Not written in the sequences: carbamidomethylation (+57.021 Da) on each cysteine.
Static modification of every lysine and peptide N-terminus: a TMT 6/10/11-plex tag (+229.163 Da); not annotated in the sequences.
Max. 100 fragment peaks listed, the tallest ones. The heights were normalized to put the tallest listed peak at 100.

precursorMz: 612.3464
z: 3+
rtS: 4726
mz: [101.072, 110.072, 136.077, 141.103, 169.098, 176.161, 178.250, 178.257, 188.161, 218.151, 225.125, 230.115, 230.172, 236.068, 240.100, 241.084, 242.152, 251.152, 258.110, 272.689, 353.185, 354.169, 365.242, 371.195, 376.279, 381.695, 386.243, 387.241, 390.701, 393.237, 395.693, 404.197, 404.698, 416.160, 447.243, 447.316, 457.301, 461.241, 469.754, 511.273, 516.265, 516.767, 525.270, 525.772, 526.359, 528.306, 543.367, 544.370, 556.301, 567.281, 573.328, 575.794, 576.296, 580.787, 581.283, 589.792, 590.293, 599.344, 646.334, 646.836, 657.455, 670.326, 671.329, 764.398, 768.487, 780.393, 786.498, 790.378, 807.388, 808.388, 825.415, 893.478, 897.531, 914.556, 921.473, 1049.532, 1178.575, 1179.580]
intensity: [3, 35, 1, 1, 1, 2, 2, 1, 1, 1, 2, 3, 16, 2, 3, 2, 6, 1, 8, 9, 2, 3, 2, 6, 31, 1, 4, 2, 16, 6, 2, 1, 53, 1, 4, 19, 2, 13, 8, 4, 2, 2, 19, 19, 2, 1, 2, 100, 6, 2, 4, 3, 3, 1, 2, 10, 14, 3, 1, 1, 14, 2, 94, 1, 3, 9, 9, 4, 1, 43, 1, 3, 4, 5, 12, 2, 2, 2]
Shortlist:
1) YYDHLQELPAK (99%)
Modified residues: only the fixed ones
Molecular formula: C80[13C]8H133N17[15N]2O23
Calculated mass: 1834.0031 Da
Matched intensity: 88%
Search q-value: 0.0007
Protein match: Uroporphyrinogen decarboxylase (URO-D) domain-containing protein (Dhaf_0721, B8FVZ9)
Species: Desulfitobacterium hafniense
Precursor neutral mass: 1834.017 Da
Order not fixed by the main ion series: none
Assigned peaks:
mz,ion
376.279,y1+
447.316,y2+
544.370,y3+
272.689,y3++
657.455,y4+
786.498,y5+
914.556,y6+
393.237,b1+
556.301,b2+
671.329,b3+
808.388,b4+
404.698,b4++
921.473,b5+
461.241,b5++
1049.532,b6+
525.270,b6++
1178.575,b7+
589.792,b7++
646.334,b8++
526.359,y3-H2O+
768.487,y5-H2O+
897.531,y6-NH3+
790.378,b4-H2O+
395.693,b4-H2O++
516.265,b6-H2O++
580.787,b7-H2O++
581.283,b7-NH3++
365.242,a1+
528.306,a2+
780.393,a4+
893.478,a5+
141.103,int(PA-CO)
169.098,int(PA)
230.115,int(QE-CO)
240.100,int(QE-H2O)
242.152,int(LQ)
251.152,int(HL)
258.110,int(QE)
353.185,int(LQE-H2O)
371.195,int(LQE)
416.160,int(YDH)
101.072,immonium Q
110.072,immonium H
136.077,immonium Y
230.172,intact tag
516.767,b6-H2O++ iso1
525.772,b6++ iso1
590.293,b7++ iso1
646.836,b8++ iso1
1179.580,b7+ iso1

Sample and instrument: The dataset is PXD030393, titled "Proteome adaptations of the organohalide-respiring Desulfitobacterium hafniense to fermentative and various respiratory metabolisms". The sample comes from Desulfitobacterium hafniense DCB-2. Conditions of this sample: strain: DCB-2; material: cells; extract: OFF-Gel peptide fraction; fraction: 03. Protease used: trypsin. MS instrument: Orbitrap Fusion Lumos | fragmentation: HCD.